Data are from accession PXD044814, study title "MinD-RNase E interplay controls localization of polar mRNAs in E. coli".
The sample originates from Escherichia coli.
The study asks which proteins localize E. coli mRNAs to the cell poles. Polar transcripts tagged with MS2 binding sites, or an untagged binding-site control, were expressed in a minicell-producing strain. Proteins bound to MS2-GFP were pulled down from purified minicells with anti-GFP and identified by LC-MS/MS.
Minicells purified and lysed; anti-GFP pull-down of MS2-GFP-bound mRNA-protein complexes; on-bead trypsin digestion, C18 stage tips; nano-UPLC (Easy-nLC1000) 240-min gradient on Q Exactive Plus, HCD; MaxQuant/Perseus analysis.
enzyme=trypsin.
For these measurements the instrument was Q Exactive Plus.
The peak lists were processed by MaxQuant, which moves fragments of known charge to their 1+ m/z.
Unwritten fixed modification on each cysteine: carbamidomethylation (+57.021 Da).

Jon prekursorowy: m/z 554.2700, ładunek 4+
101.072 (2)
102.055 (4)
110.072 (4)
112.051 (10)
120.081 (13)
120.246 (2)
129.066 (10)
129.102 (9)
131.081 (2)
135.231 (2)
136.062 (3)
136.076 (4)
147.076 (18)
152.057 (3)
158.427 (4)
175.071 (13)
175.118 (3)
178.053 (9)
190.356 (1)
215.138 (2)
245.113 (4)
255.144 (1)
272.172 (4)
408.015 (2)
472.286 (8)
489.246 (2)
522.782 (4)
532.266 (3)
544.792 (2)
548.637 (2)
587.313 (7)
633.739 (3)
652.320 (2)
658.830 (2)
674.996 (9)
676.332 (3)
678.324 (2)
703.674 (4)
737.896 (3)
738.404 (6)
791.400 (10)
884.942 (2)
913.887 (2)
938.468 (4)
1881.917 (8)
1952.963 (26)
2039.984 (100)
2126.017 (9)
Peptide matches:
1) SSSANASRDGKTNFGFDTVPR (prob. 0.90)
Modifications: none; Elemental formula: C92H144N30O34; Calculated mass: 2213.0461 Da; Error: +2.2 ppm; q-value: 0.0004; Measured neutral mass: 2213.051 Da
Peak annotations: 120.081 [immonium F], 147.076 [a2], 175.071 [b2], 175.118 [y1], 255.144 [y2-17], 272.172 [y2], 472.286 [y4], 587.313 [y5], 791.400 [y7], 913.887 [b18-17^2], 938.468 [y8], 1881.917 [y17], 1952.963 [y18], 2039.984 [y19]